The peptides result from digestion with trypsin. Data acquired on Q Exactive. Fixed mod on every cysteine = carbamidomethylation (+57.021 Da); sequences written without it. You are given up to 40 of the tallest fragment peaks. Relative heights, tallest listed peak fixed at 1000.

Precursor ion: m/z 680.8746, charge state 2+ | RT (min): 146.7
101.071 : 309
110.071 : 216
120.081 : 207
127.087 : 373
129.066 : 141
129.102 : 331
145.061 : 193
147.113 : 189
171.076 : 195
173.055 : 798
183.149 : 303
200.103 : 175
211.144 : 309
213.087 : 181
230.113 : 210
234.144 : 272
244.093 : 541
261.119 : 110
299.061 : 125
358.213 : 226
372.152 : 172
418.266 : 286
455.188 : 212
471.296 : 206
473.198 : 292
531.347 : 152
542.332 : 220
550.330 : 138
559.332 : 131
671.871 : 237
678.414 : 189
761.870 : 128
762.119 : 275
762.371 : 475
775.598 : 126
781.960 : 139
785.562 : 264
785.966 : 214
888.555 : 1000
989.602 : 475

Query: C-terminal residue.
K, that is, lysine.

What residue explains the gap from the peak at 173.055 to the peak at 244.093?
Peak-to-peak difference 71.038; matches alanine (A), residue mass 71.037.

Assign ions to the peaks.
147.113 is y1 +K, 234.144 is y2 +S, 418.266 is y4 +AL, 531.347 is y5 +L, 678.414 is y6 +F, 888.555 is y8 +PL, 989.602 is y9 +T, 559.332 is y10++ +Q, 173.055 is b2 +DG, 244.093 is b3 +A, 372.152 is b4 +Q, 473.198 is b5 +T, 129.102 is y1-H2O, 550.330 is y10-H2O++, 455.188 is b5-H2O, 145.061 is a2, 671.871 is precursor-H2O++, 129.066 is GA internal, 183.149 is PL-CO internal, 200.103 is AQ internal, 211.144 is PL internal, 230.113 is QT internal, 358.213 is PLF internal, 471.296 is PLFL internal, 542.332 is PLFLA internal, 101.071 is Q immonium, 120.081 is F immonium

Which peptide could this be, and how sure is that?
DGAQTPLFLALSK (firm)

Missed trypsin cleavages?
No missed cleavages.

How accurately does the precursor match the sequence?
Against the calculated m/z of 680.8772, the error is -3.8 ppm.

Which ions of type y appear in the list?
y1, y2, y4, y5, y6, y8, y9 and y10.

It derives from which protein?
Bm2229 (Bm2229, A0A0K0J508), residues 275 to 287.